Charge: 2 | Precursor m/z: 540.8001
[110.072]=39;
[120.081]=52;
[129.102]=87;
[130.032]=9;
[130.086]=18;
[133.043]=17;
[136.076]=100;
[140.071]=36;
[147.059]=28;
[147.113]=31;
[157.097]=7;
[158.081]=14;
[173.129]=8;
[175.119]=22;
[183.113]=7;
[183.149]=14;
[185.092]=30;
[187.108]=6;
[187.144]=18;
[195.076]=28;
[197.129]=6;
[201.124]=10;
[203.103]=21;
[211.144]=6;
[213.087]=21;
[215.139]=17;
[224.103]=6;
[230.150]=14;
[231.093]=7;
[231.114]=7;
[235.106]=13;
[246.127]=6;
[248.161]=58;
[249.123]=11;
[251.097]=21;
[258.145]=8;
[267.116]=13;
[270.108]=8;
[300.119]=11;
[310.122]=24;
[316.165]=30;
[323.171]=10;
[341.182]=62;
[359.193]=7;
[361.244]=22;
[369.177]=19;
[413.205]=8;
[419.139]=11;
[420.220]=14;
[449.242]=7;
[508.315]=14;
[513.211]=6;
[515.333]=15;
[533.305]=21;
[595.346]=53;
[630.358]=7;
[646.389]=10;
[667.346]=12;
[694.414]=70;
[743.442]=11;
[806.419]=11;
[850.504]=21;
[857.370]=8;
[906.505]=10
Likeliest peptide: ETGVVSFITK
Chance of being right: 99%
PTMs: none
Precursor mass error: -0.6 ppm
Backbone bonds with an ion: 7 of 9
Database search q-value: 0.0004
Observed mass: 1079.586 Da
Order taken from the database: E1-T2, G3-V4
Fragment annotation:
m/z 120.081: Imm-F
m/z 129.102: y1-H2O
m/z 130.086: y1-NH3
m/z 147.113: y1
m/z 203.103: a2
m/z 213.087: b2-H2O
m/z 230.150: y2-H2O
m/z 248.161: y2
m/z 258.145: int. TGV
m/z 270.108: b3-H2O
m/z 361.244: y3
m/z 369.177: b4-H2O
m/z 449.242: int. SFIT
m/z 508.315: y4
m/z 595.346: y5
m/z 694.414: y6
m/z 850.504: y8

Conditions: Species in the dataset: Spodoptera frugiperda and Trichoplusia ni. Experimental condition: strain: Sf21; material: cells; extract: tryptic peptides, high pH reversed-phase prefractionated; method: MaxQuant Andromeda peak list, HCD FTMS. enzyme=trypsin. Note that fragments of known charge are reported as if singly charged.